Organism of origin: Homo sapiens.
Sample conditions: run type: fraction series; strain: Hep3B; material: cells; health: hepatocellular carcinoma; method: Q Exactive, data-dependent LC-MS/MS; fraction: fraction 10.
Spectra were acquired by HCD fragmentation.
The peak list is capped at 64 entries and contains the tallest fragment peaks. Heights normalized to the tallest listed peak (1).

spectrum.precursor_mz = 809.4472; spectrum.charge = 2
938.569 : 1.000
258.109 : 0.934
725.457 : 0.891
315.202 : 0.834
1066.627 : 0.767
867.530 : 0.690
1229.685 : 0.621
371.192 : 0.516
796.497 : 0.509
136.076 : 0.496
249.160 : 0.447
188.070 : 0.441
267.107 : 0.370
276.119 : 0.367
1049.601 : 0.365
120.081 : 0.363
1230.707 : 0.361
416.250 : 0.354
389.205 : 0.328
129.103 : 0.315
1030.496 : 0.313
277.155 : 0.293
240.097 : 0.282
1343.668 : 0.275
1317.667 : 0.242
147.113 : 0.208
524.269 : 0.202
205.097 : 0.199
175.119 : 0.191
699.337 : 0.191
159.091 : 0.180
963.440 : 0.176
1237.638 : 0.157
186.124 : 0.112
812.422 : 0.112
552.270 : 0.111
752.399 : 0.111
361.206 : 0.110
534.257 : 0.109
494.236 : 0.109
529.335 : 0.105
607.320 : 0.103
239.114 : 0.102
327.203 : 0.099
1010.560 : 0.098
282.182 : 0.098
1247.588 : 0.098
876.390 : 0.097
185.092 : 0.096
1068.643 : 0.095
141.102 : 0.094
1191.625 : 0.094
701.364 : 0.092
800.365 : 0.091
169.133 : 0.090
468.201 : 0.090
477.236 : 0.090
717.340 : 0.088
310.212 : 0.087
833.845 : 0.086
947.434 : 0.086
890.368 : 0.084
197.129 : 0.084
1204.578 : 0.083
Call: SSTLYQAAAPVLTPAK, probability 99%
Mods: none
Chemical formula: C73H120N18O23
Monoisotopic mass: 1616.8774 Da
Precursor error: +1.5 ppm
Matched intensity: 64%
Protein: Dolichyl-diphosphooligosaccharide--protein glycosyltransferase subunit KCP2 (KRTCAP2, Q8N6L1)
Residues: 112-127
Stretches of unproven order: S1-T3, P10-V11, P14-A15
Ion assignments: 129.103 y1-H2O | 136.076 immonium Y | 147.113 y1 | 169.133 internal PV-CO | 197.129 internal PV | 249.160 internal LY-CO | 258.109 b3-H2O | 276.119 b3 | 277.155 internal LY | 310.212 internal PVL | 315.202 y3 | 361.206 a4 | 371.192 b4-H2O | 389.205 b4 | 416.250 y4 | 524.269 a5 | 529.335 y5 | 534.257 b5-H2O | 552.270 b5 | 725.457 y7 | 796.497 y8 | 867.530 y9 | 938.569 y10 | 1049.601 y11-NH3 | 1066.627 y11 | 1229.685 y12